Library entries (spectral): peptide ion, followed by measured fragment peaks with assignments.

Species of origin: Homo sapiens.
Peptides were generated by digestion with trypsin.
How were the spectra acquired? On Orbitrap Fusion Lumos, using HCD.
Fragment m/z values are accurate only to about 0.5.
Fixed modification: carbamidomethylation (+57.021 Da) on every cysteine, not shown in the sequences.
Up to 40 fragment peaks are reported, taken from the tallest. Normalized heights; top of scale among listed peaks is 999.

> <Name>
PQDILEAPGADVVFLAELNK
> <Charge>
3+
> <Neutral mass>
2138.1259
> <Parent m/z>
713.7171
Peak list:
219.18 / 145; 226.15 / 349 "b2"; 244.13 / 187 "y2-NH3"
261.15 / 264 "y2"; 314.11 / 163; 341.13 / 999 "b3"
342.14 / 142; 374.22 / 266 "y3"; 412.21 / 335
413.09 / 253; 426.16 / 144; 440.20 / 202
453.55 / 148; 454.21 / 359 "b4"; 503.32 / 259 "y4"
522.51 / 152; 539.25 / 157; 544.14 / 183
554.21 / 149 "b11^2+"; 567.35 / 187 "b5"; 574.26 / 515 "y5"
575.36 / 227 "y5 isotope"; 601.22 / 243; 615.25 / 148
686.50 / 209; 687.45 / 605 "y6"; 688.40 / 230 "y6 isotope"
696.43 / 506 "b6"; 697.38 / 215 "b6 isotope"; 705.41 / 159
767.31 / 654 "b7"; 768.29 / 310 "b7 isotope"; 834.45 / 629 "y7"
835.35 / 438 "y7 isotope"; 933.51 / 525 "y8"; 934.54 / 428
1032.72 / 143 "y9"; 1107.51 / 554 "b11"; 1108.59 / 381 "b11 isotope"
1207.57 / 171
//
How sure: 99%